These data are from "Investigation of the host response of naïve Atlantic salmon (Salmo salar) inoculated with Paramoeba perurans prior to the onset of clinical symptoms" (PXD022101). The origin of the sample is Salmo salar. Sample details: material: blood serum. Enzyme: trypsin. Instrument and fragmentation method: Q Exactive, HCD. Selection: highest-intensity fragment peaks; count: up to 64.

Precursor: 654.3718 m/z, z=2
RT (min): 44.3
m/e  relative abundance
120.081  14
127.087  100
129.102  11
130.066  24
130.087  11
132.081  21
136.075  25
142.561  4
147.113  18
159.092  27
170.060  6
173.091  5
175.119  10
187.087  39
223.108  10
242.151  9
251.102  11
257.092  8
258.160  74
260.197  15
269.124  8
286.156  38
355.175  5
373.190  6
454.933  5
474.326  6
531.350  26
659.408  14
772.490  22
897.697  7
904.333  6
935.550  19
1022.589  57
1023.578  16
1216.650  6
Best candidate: VWSYLQGTLLK (firm, 98%)
Elemental formula: C63H98N14O16
Explained intensity: 59%
Cleavages seen: 8 of 10
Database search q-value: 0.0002
Order not fixed by the main ion series: V1-W2, T8-L9
Fragment assignments: {"129.102": "y1-H2O+", "130.087": "y1-NH3+", "136.075": "Y immonium", "147.113": "y1+", "159.092": "W immonium", "223.108": "int. SY-CO", "242.151": "int. LQ", "251.102": "int. SY", "258.160": "a2+", "260.197": "y2+", "286.156": "b2+", "355.175": "b3-H2O+", "373.190": "b3+", "474.326": "y4+", "531.350": "y5+", "659.408": "y6+", "772.490": "y7+", "935.550": "y8+", "1022.589": "y9+"}